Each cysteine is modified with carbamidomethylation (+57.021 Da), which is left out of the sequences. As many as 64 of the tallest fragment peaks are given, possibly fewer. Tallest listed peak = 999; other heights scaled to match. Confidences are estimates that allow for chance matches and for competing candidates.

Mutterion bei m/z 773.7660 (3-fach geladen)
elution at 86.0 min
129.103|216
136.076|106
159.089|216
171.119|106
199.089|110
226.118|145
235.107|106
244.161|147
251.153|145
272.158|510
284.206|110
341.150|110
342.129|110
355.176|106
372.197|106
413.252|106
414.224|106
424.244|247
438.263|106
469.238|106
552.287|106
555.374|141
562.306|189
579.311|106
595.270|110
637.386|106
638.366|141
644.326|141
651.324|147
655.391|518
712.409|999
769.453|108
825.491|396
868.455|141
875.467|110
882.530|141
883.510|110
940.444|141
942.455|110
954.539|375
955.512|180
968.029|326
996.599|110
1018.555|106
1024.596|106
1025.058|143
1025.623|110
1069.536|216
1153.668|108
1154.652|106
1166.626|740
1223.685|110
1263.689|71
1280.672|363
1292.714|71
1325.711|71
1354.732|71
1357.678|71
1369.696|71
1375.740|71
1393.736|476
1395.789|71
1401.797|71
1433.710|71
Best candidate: SAIIGLWGKLNPDELGPQALAR (confidence 45%) / SAIIGLWGKLNPDEIGPQALAR (confidence 45%)
I/L variants: identical fragment masses.
Measured neutral mass: 2318.276 Da
Labelled peaks, taking the likeliest candidate: immonium W = 159.089, int(PQ) = 226.118, a3 = 244.161, b3 = 272.158, int(PDE) = 342.129, y8++ = 413.252, y6-NH3 = 638.366, y6 = 655.391, y7 = 712.409, y8 = 825.491, y9 = 954.539, y18++ = 968.029, b11 = 1153.668, y11 = 1166.626, y12 = 1280.672, y13-H2O = 1375.740, y13 = 1393.736

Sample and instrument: Material from Cyprinus carpio was analysed. Conditions of this sample: material: skin mucus; treatment: Ichthyophthirius multifiliis exposure by cohabitation; time: 1 day post-exposure; group: exposed 1 day. Digest: trypsin. The spectra were recorded on TripleTOF 5600.